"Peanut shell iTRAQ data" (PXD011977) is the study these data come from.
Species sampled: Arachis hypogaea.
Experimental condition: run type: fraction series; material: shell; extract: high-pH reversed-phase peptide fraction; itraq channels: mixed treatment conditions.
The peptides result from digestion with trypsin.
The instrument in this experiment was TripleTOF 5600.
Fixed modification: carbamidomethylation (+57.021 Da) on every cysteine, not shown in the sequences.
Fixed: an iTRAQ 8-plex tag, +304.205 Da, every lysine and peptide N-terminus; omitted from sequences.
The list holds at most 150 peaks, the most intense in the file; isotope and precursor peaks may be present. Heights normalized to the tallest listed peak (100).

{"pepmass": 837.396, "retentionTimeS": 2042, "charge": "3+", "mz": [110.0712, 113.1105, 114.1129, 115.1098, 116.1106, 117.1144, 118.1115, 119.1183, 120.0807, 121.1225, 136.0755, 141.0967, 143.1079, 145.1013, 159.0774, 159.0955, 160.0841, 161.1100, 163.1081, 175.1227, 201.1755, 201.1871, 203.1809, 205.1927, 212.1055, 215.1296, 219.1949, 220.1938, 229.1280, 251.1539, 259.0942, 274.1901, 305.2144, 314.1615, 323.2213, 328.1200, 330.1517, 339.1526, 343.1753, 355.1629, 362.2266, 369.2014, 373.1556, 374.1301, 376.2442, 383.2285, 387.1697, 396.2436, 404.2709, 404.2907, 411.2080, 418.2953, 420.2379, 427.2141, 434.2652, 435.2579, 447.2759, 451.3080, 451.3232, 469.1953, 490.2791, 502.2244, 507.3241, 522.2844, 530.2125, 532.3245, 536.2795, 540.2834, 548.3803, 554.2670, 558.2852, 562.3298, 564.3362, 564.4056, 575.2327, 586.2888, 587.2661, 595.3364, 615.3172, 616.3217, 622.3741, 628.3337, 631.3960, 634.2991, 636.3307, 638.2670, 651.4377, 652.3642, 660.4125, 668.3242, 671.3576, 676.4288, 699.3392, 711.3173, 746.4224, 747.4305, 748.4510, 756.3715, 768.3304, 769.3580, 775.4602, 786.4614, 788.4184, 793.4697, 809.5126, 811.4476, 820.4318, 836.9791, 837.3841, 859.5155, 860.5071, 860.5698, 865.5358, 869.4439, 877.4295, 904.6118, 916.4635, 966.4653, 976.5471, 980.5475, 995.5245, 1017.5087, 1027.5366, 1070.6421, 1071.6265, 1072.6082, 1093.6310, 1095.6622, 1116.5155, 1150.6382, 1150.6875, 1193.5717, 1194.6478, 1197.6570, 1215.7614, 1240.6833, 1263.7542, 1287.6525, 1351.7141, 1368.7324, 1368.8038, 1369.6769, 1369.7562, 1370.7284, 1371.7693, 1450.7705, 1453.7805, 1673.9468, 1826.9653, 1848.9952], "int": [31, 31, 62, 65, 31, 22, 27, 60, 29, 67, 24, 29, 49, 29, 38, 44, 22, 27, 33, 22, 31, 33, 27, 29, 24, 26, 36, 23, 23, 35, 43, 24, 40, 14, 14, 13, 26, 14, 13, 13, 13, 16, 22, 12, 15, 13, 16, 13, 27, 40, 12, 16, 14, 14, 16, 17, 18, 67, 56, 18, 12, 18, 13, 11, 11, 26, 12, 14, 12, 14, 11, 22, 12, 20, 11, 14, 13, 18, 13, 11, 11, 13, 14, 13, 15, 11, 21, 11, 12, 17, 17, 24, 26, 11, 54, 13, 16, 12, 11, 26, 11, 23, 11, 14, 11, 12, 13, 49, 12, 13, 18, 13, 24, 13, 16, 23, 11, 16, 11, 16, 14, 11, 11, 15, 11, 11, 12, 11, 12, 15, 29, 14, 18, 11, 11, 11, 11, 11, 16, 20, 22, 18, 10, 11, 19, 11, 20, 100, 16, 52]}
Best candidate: no confident match